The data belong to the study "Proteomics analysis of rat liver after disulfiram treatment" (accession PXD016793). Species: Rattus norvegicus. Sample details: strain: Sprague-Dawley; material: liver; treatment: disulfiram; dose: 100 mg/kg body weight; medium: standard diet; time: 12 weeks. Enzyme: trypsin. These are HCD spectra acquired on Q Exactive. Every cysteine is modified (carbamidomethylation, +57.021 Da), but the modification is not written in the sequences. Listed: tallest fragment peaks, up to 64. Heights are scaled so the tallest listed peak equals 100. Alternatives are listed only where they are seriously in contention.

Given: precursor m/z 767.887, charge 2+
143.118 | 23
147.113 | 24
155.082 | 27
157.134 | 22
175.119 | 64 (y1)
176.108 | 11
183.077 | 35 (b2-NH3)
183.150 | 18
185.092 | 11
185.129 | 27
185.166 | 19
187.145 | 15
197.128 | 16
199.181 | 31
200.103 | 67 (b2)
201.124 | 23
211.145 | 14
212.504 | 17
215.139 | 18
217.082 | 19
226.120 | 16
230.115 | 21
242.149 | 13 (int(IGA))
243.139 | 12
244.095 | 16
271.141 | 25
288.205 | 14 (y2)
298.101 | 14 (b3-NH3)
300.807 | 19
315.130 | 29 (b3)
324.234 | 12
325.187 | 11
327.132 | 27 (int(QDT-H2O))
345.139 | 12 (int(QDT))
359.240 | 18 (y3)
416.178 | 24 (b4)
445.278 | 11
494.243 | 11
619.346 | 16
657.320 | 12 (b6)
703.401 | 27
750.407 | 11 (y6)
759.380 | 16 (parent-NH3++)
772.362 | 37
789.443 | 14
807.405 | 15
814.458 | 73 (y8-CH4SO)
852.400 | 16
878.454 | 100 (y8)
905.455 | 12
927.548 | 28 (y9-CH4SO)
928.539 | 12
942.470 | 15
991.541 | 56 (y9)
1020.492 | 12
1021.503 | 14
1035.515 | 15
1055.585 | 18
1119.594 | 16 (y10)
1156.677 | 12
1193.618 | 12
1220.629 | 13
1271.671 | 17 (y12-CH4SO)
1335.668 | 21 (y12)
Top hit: AQDTQIGAM[Oxidation]LMAIR
Probability: 60%
Alternatives: AQDTQIGAMLM[Oxidation]AIR, 40%
Positional isomers that this scan does not fully resolve.
From protein: Thymidine phosphorylase (Tymp, Q5FVR2)
Taxon: Rattus norvegicus
Precursor neutral mass: 1533.759 Da